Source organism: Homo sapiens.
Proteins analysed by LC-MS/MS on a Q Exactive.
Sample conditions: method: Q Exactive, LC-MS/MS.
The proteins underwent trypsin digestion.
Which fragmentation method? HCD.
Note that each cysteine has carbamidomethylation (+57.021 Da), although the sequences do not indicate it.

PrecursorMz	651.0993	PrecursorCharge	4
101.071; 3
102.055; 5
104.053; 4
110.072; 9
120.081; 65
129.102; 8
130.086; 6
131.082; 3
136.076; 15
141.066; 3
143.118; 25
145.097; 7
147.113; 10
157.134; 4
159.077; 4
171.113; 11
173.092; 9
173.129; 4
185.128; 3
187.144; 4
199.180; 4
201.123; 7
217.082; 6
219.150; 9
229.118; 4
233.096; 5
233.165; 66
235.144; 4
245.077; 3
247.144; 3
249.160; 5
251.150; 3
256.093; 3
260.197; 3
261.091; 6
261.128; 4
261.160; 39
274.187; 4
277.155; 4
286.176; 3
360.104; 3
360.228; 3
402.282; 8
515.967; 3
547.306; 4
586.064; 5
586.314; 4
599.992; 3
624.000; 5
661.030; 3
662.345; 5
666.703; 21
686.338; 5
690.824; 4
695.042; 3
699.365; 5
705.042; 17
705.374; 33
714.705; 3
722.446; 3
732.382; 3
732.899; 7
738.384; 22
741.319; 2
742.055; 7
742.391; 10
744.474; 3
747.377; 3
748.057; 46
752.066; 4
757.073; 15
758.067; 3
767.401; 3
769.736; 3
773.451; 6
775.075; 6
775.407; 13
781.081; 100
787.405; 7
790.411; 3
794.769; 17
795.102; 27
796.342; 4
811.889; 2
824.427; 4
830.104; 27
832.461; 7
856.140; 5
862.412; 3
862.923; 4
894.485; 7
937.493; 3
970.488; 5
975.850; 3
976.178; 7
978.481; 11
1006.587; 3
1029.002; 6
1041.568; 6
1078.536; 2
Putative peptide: LFVEDSIHDEFVRRVVEEVRK
P(correct): 90%
Other contenders: nothing close
PTMs: none; Formula: C116H185N33O35; Theoretical neutral mass: 2600.3711 Da; Matched intensity: 56%; Cleavages seen: 9 of 20; Protein's organism: Homo sapiens; Neutral mass: 2600.368 Da; Order not shown by the fragments: S6-I7, H8-D9, E10-E18, V19-R20
Peak annotations: imm E = 102.055; imm H = 110.072; imm F = 120.081; y1-H2O = 129.102; y1-NH3 = 130.086; y1 = 147.113; internal SI-CO = 173.129; internal SI = 201.123; internal ED-CO = 217.082; internal FV-CO = 219.150; internal VE = 229.118; a2 = 233.165; internal ED = 245.077; internal FV = 247.144; internal IH = 251.150; b2 = 261.160; b3 = 360.228; y3 = 402.282; y12³⁺ = 515.967; y19⁴⁺ = 586.064; y19⁴⁺ M+1 = 586.314; y14³⁺ = 599.992; y16³⁺ = 666.703; y17³⁺ = 705.042; y17³⁺ M+1 = 705.374; y18³⁺ = 748.057; y12²⁺ = 773.451; y19³⁺ = 781.081; y20³⁺ = 830.104